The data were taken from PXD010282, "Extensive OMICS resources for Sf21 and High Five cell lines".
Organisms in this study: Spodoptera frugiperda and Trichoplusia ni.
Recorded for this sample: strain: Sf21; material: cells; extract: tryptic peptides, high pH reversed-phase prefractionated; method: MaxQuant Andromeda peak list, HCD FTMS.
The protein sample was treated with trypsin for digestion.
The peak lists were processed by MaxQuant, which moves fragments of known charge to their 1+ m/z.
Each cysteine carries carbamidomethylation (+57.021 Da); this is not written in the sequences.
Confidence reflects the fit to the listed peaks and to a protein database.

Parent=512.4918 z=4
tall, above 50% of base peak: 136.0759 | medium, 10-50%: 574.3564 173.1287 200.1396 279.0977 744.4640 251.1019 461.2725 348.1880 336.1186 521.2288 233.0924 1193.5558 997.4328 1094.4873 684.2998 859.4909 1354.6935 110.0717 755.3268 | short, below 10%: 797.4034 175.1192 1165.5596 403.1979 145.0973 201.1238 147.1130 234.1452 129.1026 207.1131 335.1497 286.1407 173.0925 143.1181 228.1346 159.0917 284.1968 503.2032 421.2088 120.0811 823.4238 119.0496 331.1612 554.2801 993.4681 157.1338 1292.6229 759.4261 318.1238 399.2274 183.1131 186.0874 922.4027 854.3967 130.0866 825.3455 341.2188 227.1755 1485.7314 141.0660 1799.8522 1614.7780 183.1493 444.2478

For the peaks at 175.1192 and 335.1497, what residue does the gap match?
Spacing 160.0305 -> cysteine (C) with carbamidomethylation, residue mass 160.0306.

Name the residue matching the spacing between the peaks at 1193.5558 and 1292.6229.
Between the peaks lies a gap of 99.0671, matching valine (V), for which the residue mass is 99.0684.

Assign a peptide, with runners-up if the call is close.
TAAEHDTRDPVVAYWCR [99%]

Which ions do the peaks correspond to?
y1	175.1192
y2	335.1497
y3	521.2288
y5	755.3268
y6	854.3967
b2	173.0925
b9	997.4328
b10	1094.4873
b11	1193.5558
b12	1292.6229
y2-17	318.1238
a2	145.0973
a11	1165.5596
imm H	110.0717
imm Y	136.0759
imm W	159.0917

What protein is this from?
Vta1 (Vta1, A0A3S8NFU3, Spodoptera frugiperda), residues 21 to 37 (not unique: other genes encoding it, 3).

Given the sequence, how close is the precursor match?
Error +0.2 ppm vs. calculated m/z 512.4917.